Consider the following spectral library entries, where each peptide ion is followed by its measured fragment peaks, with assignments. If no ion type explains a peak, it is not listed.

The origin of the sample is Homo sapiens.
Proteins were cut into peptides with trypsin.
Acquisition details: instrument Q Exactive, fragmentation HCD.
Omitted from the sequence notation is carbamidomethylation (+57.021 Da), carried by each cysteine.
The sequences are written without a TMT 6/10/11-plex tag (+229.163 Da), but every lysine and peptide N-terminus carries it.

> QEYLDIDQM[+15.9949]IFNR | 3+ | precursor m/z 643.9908
120.081 / 14 [F immonium]
136.076 / 32 [Y immonium]
158.092 / 5 [y1-NH3]
175.119 / 26 [y1]
201.124 / 16 [int(LD-CO)]
229.118 / 18 [int(LD)]
230.170 / 35 [cleaved tag]
244.093 / 5 [int(DQ)]
262.118 / 4 [int(FN)]
272.135 / 9 [y2-NH3]
289.162 / 13 [y2]
330.234 / 8 [a1]
358.229 / 27 [b1]
419.204 / 9 [y3-NH3]
436.230 / 31 [y3]
459.277 / 12 [a2]
487.272 / 80 [b2]
532.287 / 4 [y4-NH3]
549.315 / 27 [y4]
622.341 / 17 [a3]
632.353 / 22 [y5-CH4SO]
650.335 / 67 [b3]
696.347 / 6 [y5]
735.429 / 6 [a4]
760.410 / 23 [y6-CH4SO]
763.419 / 19 [b4]
807.384 / 3 [y6-NH3]
875.437 / 25 [y7-CH4SO]
878.447 / 100 [b5]
939.436 / 5 [y7]
988.522 / 4 [y8-CH4SO]
1103.548 / 5 [y9-CH4SO]
1106.556 / 10 [b7]
1234.624 / 3 [b8]
Confidence: confident, 99%